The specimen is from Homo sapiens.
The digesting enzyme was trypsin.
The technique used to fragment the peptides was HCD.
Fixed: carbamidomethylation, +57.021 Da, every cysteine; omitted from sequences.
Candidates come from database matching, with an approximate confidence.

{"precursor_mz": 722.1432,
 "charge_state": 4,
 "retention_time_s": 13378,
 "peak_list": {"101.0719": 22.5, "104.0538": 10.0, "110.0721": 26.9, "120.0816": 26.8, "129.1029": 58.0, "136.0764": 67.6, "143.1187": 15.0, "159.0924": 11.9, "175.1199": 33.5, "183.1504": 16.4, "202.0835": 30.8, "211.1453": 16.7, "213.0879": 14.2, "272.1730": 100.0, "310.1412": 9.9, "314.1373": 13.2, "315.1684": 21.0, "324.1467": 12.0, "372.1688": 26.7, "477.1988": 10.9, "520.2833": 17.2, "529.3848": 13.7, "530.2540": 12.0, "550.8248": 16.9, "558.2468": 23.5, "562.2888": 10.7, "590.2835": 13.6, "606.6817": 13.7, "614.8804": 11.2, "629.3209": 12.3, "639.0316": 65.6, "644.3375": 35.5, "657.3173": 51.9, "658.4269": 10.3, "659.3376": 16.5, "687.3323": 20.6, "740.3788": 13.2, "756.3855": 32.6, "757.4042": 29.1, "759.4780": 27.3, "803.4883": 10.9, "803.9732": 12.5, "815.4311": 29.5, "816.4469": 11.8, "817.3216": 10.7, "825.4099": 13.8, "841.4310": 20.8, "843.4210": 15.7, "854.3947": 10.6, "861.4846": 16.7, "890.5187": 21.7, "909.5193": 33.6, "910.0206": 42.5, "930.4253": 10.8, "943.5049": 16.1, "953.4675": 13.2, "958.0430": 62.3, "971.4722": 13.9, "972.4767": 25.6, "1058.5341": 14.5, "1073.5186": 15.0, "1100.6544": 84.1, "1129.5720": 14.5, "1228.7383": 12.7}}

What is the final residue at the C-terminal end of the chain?
The residue is arginine (R).

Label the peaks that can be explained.
101.07  Q immonium
104.05  M immonium
110.07  H immonium
136.08  Y immonium
159.09  W immonium
175.12  y(1)
183.15  internal PL-28
211.15  internal PL
213.09  internal PD
310.14  internal PPD
314.14  internal PDT
315.17  internal VSQ
324.15  internal HW
372.17  b(3)
477.20  internal PDTY
529.38  y(4)
530.25  a(4)
550.82  y(9)^2+
558.25  b(4)
590.28  internal PDTYL
606.68  y(15)^3+
614.88  y(10)^2+
629.32  a(5)
639.03  y(16)^3+
657.32  b(5)
658.43  y(5)
756.39  b(6)
759.48  y(6)
825.41  b(7)-18
843.42  b(7)
890.52  y(7)
909.52  y(15)^2+
910.02  y(15)^2+ M+1
953.47  b(8)-18
958.04  y(16)^2+
971.47  b(8)
1100.65  y(9)
1228.74  y(10)

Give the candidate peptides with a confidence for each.
YAHWVVSQPPDTYLKPLMTELLKR (0.99)

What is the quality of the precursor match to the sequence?
The theoretical m/z is 722.1400, which gives an error of +4.4 ppm.

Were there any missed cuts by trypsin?
Cleavage was missed after K23, for a total of 1.

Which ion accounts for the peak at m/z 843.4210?
It is b(7) at m/z 843.4210: the first 7 residues (YAHWVVS), charge 1+.

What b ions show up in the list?
b3, b4, b5, b6, b7 and b8.